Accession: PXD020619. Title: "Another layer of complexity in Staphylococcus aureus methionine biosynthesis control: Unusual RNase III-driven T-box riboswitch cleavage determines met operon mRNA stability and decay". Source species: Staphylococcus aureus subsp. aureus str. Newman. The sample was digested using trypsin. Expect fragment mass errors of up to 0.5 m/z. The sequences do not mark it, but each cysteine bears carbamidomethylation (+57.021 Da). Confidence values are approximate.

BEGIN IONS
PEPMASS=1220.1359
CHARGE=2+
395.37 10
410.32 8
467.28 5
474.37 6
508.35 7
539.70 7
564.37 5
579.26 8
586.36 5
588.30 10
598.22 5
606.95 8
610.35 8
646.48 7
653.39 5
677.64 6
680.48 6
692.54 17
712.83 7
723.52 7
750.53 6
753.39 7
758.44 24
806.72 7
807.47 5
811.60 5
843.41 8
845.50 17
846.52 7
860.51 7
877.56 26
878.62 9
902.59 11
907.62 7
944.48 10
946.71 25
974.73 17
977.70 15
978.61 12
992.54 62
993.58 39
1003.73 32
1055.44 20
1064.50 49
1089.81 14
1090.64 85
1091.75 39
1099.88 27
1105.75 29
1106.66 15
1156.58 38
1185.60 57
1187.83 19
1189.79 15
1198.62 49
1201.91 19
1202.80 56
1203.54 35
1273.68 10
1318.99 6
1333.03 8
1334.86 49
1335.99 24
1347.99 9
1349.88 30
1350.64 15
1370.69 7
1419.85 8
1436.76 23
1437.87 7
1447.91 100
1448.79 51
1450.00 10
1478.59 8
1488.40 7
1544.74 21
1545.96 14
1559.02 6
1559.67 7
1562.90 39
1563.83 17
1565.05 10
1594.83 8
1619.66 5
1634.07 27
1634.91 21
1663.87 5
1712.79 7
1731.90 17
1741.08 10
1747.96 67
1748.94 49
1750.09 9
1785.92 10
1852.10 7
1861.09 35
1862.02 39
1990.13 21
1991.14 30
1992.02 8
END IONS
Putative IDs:
- KLAHEINADLIMSGTSGLNAVER (prob. 0.98)
Modifications: none | Elemental formula: C103H175N31O35S | Explained intensity: 64% | Protein match: Putative universal stress protein SAV1710 (SAV1710, Q99TF3) | Protein positions: 99-121 | Protein's organism: Staphylococcus aureus | Measured neutral mass: 2438.257 Da | Residues the ladder does not order: I11-M12, G17-L18, A20-R23
Marked peaks: 474.37 y4 | 588.30 y5 | 758.44 y7 | 845.50 y8 | 946.71 y9 | 1003.73 y10 | 1090.64 y11 | 1334.86 y13 | 1447.91 y14 | 1562.90 y15 | 1634.07 y16 | 1747.96 y17 | 1861.09 y18 | 1990.13 y19 | 1064.50 y20 2+ | 1099.88 y21 2+ | 1156.58 y22 2+ | 692.54 b6 | 806.72 b7 | 877.56 b8 | 992.54 b9 | 1105.75 b10 | 1349.88 b12 | 1436.76 b13 | 1594.83 b15 | 1852.10 b18 | 860.51 b8-NH3 | 974.73 b9-H2O | 1419.85 b13-NH3 | 1663.87 b16-H2O | 846.52 y8 M+1 | 878.62 b8 M+1 | 993.58 b9 M+1 | 1091.75 y11 M+1 | 1106.66 b10 M+1 | 1335.99 y13 M+1 | 1437.87 b13 M+1 | 1448.79 y14 M+1 | 1563.83 y15 M+1 | 1634.91 y16 M+1 | 1748.94 y17 M+1 | 1862.02 y18 M+1 | 1991.14 y19 M+1